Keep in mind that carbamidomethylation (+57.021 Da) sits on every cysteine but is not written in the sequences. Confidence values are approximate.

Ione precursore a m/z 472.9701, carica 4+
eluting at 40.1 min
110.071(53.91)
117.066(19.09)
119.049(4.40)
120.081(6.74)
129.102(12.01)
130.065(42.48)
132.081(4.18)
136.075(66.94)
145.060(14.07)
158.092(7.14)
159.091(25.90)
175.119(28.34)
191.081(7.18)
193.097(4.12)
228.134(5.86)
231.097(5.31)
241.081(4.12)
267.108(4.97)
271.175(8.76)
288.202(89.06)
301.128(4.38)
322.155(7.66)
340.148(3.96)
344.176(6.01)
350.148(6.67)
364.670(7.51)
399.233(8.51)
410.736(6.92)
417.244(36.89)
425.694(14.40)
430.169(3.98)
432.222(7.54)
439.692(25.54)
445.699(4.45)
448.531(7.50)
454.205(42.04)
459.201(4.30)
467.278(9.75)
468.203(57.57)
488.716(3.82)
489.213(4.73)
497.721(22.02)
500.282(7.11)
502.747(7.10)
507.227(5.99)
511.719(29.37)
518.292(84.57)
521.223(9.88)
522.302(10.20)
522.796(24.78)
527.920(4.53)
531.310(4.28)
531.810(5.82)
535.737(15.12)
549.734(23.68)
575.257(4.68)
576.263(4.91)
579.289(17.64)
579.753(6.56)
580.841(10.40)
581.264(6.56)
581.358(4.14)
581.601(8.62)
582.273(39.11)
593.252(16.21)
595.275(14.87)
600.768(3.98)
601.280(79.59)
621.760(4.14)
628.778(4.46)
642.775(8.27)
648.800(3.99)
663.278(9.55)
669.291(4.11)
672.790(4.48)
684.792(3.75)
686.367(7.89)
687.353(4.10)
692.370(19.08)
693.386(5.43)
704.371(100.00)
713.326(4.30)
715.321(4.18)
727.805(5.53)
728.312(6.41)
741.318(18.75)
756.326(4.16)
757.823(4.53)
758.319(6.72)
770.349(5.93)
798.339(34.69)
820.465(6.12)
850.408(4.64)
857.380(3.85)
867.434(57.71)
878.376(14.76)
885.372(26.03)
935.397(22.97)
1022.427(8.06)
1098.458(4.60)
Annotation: imm H at 110.071; a2 at 117.066; imm Y at 136.075; b2 at 145.060; y1-NH3 at 158.092; imm W at 159.091; y1 at 175.119; internal TE at 231.097; internal EH at 267.108; y2-NH3 at 271.175; y2 at 288.202; internal HY at 301.128; internal YW-CO at 322.155; y5-NH3++ at 344.176; internal YW at 350.148; y3-H2O at 399.233; y3 at 417.244; internal YEH at 430.169; y4-H2O at 500.282; y7++ at 502.747; b8++ at 511.719; y4 at 518.292; y11+++ at 527.920; b5-H2O at 575.257; y12+++ at 582.273; b9++ at 593.252; y13+++ at 601.280; y9++ at 648.800; y5 at 704.371; y10++ at 713.326; b11-H2O++ at 727.805; b11-H2O++ iso1 at 728.312; b6 at 756.326; y6-NH3 at 850.408; a7 at 857.380; y6 at 867.434; b7 at 885.372; b8 at 1022.427
What it could be:
  SGYREYEHYWTELR (confidence 99%)
Precursor mass error: -1.4 ppm
Protein match: Signal-transducing adaptor protein 1 (STAP1, Q9ULZ2)
Location: 37-50
Organism: Homo sapiens
Observed mass: 1887.851 Da

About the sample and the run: Sample from Homo sapiens. Protease: trypsin. The spectra were recorded with HCD fragmentation.